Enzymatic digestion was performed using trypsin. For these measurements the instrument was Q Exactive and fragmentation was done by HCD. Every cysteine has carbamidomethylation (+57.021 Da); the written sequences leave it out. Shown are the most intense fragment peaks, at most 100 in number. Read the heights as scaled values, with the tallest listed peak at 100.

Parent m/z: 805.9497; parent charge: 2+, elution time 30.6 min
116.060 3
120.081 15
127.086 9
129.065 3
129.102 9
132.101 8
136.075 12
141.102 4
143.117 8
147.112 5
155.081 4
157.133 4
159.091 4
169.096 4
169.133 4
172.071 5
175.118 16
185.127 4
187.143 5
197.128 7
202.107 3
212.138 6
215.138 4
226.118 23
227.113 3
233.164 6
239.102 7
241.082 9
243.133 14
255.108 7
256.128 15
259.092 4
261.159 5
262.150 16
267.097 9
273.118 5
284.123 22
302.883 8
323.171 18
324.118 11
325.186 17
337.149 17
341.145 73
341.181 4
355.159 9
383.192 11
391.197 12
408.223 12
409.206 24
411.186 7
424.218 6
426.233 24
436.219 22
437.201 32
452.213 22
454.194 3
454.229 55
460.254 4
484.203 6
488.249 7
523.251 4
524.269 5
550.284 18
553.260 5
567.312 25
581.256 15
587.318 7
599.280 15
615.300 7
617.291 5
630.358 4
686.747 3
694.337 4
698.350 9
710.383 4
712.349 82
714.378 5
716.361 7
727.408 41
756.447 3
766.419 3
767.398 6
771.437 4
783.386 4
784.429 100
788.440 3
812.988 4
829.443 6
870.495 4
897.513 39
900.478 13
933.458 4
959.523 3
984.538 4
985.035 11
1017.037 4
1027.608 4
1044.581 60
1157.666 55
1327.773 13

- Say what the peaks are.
  - 175.118: y1 +R
- 630.358: y6
- 727.408: y7 +P
- 784.429: y8 +G
- 897.513: y9 +I
- 1044.581: y10 +F
- 1157.666: y11 +I
- 1327.773: y13 +GI
- 155.081: b1 +(+26.02)-Q
- 284.123: b2 +E
- 341.145: b3 +G
- 454.229: b4 +I
- 567.312: b5 +I
- 714.378: b6 +F
- 710.383: y7-NH3
- 766.419: y8-H2O
- 767.398: y8-NH3
- 267.097: b2-NH3
- 324.118: b3-NH3
- 436.219: b4-H2O
- 437.201: b4-NH3
- 550.284: b5-NH3
- 127.086: a1
- 256.128: a2
- 426.233: a4
- 157.133: internal AI-CO
- 185.127: internal AI
- 233.164: internal IF-CO
- 261.159: internal IF
- 120.081: immonium F

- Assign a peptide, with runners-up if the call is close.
  (+26.02)-QEGIIFIGPPSSAIR
How sure: 0.90

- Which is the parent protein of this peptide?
  Methylcrotonoyl-CoA carboxylase subunit alpha, mitochondrial (Mccc1, Q99MR8), residues 140 to 154.

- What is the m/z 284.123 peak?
  Peak at m/z 284.123, assigned b2: the first 2 residues (QE), charge 1+.

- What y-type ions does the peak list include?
  y1, y6, y7, y8, y9, y10, y11 and y13.